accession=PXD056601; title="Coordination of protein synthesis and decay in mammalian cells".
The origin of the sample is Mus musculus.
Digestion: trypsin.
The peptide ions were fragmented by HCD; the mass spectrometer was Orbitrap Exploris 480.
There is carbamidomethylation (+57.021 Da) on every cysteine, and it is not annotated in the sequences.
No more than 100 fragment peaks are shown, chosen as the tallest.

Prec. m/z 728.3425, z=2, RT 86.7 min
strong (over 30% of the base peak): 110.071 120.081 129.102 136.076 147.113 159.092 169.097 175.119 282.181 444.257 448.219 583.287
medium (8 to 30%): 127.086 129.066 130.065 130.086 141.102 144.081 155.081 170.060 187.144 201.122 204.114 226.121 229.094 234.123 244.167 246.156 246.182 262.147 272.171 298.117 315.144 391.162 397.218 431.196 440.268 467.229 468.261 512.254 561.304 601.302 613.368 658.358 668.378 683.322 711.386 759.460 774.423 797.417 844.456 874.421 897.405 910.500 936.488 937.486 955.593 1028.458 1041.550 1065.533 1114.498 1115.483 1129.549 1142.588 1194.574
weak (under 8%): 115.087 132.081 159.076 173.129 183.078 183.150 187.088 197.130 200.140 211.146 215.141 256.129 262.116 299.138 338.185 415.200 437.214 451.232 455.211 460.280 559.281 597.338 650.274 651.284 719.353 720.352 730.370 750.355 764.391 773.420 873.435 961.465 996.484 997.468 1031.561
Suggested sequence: NFEQ[+0.9840]YTLDPATR
Estimated confidence: 99%
Monoisotopic mass: 1454.6678 Da
Matched intensity: 19%
Bonds covered: 7 of 11
From protein: [F-actin]-monooxygenase MICAL2 (Mical2, Q8BML1)
Species: Mus musculus
Order not fixed by the main ion series: N1-F2, T6-L7, P9-T11
Assigned peaks:
175.119: y1
444.257: y4
559.281: y5
773.420: y7
936.488: y8
1065.533: y9
1194.574: y10
262.116: b2
391.162: b3
897.405: b7
234.123: a2
120.081: F immonium
136.076: Y immonium